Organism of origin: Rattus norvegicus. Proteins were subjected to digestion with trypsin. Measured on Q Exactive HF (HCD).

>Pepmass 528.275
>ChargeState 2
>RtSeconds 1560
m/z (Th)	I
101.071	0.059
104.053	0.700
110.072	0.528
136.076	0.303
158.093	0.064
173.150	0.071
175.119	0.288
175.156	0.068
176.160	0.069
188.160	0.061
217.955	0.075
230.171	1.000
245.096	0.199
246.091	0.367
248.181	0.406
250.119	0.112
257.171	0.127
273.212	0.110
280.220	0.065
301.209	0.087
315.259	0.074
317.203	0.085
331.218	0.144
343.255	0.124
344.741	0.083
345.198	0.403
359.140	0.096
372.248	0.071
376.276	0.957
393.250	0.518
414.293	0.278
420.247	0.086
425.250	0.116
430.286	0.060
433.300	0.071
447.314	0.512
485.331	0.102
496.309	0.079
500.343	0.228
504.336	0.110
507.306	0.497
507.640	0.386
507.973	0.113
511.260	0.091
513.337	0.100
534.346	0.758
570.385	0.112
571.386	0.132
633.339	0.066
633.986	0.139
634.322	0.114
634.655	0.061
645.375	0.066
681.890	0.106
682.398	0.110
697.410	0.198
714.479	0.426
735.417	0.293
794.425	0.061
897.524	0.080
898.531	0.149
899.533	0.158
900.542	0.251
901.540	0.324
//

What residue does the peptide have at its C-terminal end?
The residue is lysine (K).

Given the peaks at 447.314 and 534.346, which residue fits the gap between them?
The gap amounts to 87.032; the matching residue is serine (S) at residue mass 87.032.

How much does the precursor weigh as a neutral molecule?
It comes to 1054.535 Da, via (m/z − 1.00728) × 2.

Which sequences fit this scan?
{"(ac)-AMNYSAK(tmt)": "99%"}

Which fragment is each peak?
104.053: imm. M, 136.076: imm. Y, 230.171: cleaved tag, 245.096: b2, 359.140: b3, 376.276: y1, 430.286: y2-NH3, 447.314: y2, 534.346: y3, 697.410: y4, 794.425: y5-NH3

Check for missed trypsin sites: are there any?
No missed cleavages.

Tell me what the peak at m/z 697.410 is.
The peak at m/z 697.410 belongs to y4, i.e. the last 4 residues (YSAK), charge 1+.

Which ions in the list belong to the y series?
y1, y2, y3 and y4.

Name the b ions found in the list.
b2 and b3.